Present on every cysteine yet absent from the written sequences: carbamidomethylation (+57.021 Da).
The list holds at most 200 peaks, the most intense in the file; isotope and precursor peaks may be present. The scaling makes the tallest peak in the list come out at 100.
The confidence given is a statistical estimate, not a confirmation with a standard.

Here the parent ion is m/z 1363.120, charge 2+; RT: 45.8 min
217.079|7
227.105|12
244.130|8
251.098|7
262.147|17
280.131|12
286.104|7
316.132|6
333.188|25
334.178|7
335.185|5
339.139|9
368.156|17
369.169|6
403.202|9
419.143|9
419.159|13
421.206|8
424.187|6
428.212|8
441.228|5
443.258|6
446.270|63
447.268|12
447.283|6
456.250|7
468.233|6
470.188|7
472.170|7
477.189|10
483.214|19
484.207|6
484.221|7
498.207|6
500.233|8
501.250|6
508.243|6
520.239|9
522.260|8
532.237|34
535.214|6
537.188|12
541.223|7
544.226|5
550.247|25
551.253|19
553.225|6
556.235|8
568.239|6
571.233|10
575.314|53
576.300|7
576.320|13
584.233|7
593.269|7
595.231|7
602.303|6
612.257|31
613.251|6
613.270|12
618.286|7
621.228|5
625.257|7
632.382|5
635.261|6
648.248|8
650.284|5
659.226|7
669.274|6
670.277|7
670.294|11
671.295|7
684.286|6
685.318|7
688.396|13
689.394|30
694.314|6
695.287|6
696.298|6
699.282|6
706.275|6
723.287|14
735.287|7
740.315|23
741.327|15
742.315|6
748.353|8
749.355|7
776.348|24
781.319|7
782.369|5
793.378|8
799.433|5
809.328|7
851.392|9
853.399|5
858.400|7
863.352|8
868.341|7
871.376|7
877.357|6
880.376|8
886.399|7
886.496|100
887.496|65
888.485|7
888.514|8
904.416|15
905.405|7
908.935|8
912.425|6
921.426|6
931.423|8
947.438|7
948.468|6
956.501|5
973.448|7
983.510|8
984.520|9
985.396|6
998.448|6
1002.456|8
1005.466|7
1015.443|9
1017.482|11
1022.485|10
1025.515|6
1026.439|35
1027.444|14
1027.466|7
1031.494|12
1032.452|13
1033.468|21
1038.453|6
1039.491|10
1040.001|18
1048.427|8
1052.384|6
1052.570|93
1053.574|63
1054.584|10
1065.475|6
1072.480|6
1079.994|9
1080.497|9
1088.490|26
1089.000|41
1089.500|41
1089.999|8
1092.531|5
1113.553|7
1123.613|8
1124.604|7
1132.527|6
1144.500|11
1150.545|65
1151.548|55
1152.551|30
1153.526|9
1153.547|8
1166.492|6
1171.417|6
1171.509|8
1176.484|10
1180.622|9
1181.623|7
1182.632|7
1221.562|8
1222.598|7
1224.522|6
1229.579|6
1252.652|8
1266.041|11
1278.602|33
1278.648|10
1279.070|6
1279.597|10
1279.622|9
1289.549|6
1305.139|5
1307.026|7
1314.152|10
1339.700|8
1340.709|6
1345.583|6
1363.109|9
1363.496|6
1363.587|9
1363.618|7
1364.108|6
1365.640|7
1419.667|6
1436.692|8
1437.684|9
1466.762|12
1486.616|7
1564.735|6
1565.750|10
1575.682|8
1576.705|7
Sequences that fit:
* LGYSEPEQQEGASAGAPS[Phospho]PTLELASR	99%
Cleavages seen: 17 of 25 | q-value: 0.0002 | Measured neutral mass: 2724.225 Da | Peptide ends: one end was not made by the enzyme | Residues whose order the peaks leave open: L1-Y3, P6-E7, G11-A12, S13-A14, P17-S18, P19-T20, S25-R26
Explained peaks: 217.08 int(SE), 262.15 y2, 333.19 y3, 334.18 b3, 403.20 b4-H2O, 421.21 b4, 446.27 y4, 532.24 b5-H2O, 550.25 b5, 551.25 b5 iso1, 575.31 y5, 576.32 y5 iso1, 612.26 int(PEQQE), 688.40 y6, 748.35 a7, 749.36 a7 iso1, 776.35 b7, 886.40 b8-H2O, 886.50 y8, 887.50 y8 iso1, 904.42 b8, 1015.44 b9-NH3, 1032.45 b9, 1039.49 y21-H3PO4^2, 1040.00 y21-H3PO4^2 iso1, 1052.57 y10-H3PO4, 1053.57 y10-H3PO4 iso1, 1054.58 y10-H3PO4 iso2, 1079.99 y21-NH3^2, 1080.50 y21-NH3^2 iso1, 1088.49 y21^2, 1089.00 y21^2 iso1, 1089.50 y21^2 iso2, 1090.00 y21^2 iso3, 1123.61 y11-H3PO4, 1132.53 y10-H2O, 1144.50 y22-NH3^2, 1150.55 y10, 1151.55 y10 iso1, 1152.55 y10 iso2, 1153.55 y10 iso3, 1180.62 y12-H3PO4, 1181.62 y12-H3PO4 iso1, 1182.63 y12-H3PO4 iso2, 1221.56 y11, 1278.60 y12, 1279.60 y12 iso1, 1289.55 b12, 1363.11 precursor^2, 1363.62 precursor^2 iso1, 1419.67 y14-NH3, 1436.69 y14, 1437.68 y14 iso1, 1466.76 y16-H3PO4, 1486.62 b15-H2O, 1564.74 y16, 1565.75 y16 iso1, 1575.68 b16

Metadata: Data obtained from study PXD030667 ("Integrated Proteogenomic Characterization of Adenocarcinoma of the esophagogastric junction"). Biological source: Homo sapiens. The protease used was trypsin. Instrument used: autoflex.